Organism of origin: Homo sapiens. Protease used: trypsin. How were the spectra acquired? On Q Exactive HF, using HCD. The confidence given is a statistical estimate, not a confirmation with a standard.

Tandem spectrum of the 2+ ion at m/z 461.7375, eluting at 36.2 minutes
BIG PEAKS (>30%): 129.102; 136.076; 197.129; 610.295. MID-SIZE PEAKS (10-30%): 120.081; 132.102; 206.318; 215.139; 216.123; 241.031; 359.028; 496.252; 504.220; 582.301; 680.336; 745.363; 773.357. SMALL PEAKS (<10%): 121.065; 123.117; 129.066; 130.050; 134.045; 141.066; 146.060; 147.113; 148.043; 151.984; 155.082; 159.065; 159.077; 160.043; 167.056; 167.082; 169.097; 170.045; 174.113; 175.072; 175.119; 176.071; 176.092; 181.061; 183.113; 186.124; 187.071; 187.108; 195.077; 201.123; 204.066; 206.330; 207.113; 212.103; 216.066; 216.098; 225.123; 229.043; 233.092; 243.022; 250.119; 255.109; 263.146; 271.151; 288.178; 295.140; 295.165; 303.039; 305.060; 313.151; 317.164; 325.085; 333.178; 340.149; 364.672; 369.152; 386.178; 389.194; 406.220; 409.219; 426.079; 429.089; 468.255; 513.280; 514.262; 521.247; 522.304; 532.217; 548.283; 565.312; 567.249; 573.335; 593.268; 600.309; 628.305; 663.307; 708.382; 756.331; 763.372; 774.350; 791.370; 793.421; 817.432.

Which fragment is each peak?
132.102 → y1
295.165 → y2
565.312 → y4
680.336 → y5
793.421 → y6
514.262 → b4
628.305 → b5
791.370 → b6
548.283 → y4-NH3
663.307 → y5-NH3
225.123 → b2-H2O
340.149 → b3-H2O
496.252 → b4-H2O
610.295 → b5-H2O
773.357 → b6-H2O
215.139 → a2
600.309 → a5
763.372 → a6
271.151 → internal RN
386.178 → internal DRN
136.076 → imm. Y

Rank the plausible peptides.
ELDRNYL
Match confidence: almost certain

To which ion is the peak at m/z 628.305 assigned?
What appears at m/z 628.305 is b5, namely the first 5 residues (ELDRN), charge 1+.

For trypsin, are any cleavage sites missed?
Missed cleavage count: 1; located after R4.

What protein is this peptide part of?
Secretogranin-1 (CHGB, P05060), residues 466 to 472.

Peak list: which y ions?
y1, y2, y4, y5 and y6.